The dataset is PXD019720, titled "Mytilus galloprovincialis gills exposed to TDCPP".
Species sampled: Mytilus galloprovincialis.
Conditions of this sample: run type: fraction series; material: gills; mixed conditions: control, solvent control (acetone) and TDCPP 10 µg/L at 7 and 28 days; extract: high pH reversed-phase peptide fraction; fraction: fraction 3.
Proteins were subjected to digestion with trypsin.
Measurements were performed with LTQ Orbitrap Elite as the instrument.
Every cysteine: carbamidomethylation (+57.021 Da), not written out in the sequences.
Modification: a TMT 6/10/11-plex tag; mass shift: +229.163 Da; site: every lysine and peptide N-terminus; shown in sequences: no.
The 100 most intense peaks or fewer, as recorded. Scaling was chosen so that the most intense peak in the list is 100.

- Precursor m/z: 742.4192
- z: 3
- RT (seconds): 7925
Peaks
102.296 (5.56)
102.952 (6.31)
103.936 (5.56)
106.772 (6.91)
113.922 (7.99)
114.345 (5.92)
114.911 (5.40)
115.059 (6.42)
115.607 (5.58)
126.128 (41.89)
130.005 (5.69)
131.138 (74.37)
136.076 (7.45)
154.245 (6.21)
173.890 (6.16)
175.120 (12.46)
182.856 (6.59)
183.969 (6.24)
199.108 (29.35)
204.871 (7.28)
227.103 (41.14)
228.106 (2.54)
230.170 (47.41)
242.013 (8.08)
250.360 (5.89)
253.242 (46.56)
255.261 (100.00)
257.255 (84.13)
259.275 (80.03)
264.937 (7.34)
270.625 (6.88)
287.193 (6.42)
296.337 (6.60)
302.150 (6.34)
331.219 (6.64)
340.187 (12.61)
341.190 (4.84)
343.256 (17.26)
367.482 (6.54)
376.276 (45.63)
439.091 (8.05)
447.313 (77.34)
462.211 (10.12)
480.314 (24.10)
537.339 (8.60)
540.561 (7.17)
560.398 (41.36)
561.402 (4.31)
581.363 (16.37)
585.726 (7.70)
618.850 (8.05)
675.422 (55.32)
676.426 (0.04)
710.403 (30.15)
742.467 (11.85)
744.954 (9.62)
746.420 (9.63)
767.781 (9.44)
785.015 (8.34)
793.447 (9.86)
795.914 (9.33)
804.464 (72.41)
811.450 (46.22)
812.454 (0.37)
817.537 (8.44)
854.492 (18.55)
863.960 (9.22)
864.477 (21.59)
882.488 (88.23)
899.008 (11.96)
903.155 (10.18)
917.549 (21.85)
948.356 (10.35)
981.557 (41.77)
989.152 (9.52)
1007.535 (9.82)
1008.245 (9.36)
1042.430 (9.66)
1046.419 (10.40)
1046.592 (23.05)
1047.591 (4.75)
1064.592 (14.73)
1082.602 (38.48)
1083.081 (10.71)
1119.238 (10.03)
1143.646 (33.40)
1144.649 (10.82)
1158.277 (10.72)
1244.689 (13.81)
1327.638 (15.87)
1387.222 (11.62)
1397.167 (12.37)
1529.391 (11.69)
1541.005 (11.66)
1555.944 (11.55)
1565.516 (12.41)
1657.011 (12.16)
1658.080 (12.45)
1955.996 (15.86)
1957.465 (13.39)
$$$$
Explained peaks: 376.276 (y1), 447.313 (y2), 560.398 (y3), 675.422 (y4), 804.464 (y5), 917.549 (y6), 1046.592 (y7), 1143.646 (y8), 1244.689 (y9), 343.256 (b1), 480.314 (b2), 581.363 (b3), 710.403 (b4), 811.450 (b5), 882.488 (b6), 981.557 (b7), 1082.602 (b8), 793.447 (b5-H2O), 864.477 (b6-H2O), 1064.592 (b8-H2O), 854.492 (a6), 199.108 (int. TP), 227.103 (int. PE), 340.187 (int. PEL), 230.170 (tag ion), 126.128 (tag reporter), 131.138 (tag reporter), 228.106 (int. PE M+1), 341.190 (int. PEL M+1), 561.402 (y3 M+1), 676.426 (y4 M+1), 812.454 (b5 M+1), 1047.591 (y7 M+1), 1144.649 (y8 M+1)
First choice: IHTETAVTPELEDLAK
Est. probability: 0.99
Chemical formula: C93[13C]8H167N21[15N]2O32
Calculated monoisotopic mass: 2224.2357 Da
Error: +0.1 ppm
Backbone bonds with an ion: 15 of 15
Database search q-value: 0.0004
Organism: Mytilus galloprovincialis
Measured neutral mass: 2224.236 Da
Order not shown by the fragments: none